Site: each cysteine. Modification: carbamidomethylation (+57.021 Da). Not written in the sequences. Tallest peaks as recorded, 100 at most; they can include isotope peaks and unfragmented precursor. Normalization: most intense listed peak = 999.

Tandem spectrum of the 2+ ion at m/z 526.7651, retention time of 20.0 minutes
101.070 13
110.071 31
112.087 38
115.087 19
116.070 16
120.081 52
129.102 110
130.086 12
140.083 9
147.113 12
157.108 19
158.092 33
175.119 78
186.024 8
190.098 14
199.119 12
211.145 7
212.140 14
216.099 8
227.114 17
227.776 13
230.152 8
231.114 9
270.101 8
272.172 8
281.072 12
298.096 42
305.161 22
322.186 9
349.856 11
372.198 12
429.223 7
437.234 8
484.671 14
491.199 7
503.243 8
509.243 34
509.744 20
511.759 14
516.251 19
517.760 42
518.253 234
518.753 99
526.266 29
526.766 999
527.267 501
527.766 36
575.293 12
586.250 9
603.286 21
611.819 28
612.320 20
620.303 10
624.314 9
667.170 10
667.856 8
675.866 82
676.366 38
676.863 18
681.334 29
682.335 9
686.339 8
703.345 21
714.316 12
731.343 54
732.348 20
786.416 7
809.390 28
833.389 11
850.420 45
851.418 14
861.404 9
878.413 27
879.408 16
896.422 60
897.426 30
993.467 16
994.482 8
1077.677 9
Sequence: RSQGSSQFR
ID confidence: confident
Molecular formula: C42H69N17O15 | Mass error: -0.2 ppm | Cleavages seen: 8 of 8 | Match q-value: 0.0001 | Source protein: Serine/threonine-protein phosphatase 2A 56 kDa regulatory subunit alpha isoform (Ppp2r5a, Q6PD03) | Residues: 37-45 | Organism: Mus musculus | Precursor neutral mass: 1051.516 Da | Residues the ladder does not order: none
Interpreted peaks:
  101.070 immonium Q
  112.087 immonium R-17
  120.081 immonium F
  157.108 y1-18
  158.092 y1-17
  175.119 y1
  216.099 internal SQ
  227.114 b2-17
  305.161 y2-17
  322.186 y2
  372.198 b3
  429.223 b4
  516.251 b5
  517.760 prec-18^2+
  518.253 prec-17^2+
  518.753 prec-17^2+ iso1
  526.766 prec^2+
  527.267 prec^2+ iso1
  527.766 prec^2+ iso2
  575.293 a6
  586.250 b6-17
  603.286 b6
  624.314 y5
  681.334 y6
  682.335 y6 iso1
  703.345 a7
  714.316 b7-17
  731.343 b7
  732.348 b7 iso1
  809.390 y7
  850.420 a8
  851.418 a8 iso1
  878.413 b8
  896.422 y8
  897.426 y8 iso1

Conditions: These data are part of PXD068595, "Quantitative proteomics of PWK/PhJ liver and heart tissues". The sample originates from Mus musculus. Sample conditions: strain: PWK/PhJ; material: heart. The peptides come from proteins digested with trypsin. Acquisition: HCD on Orbitrap Exploris 480.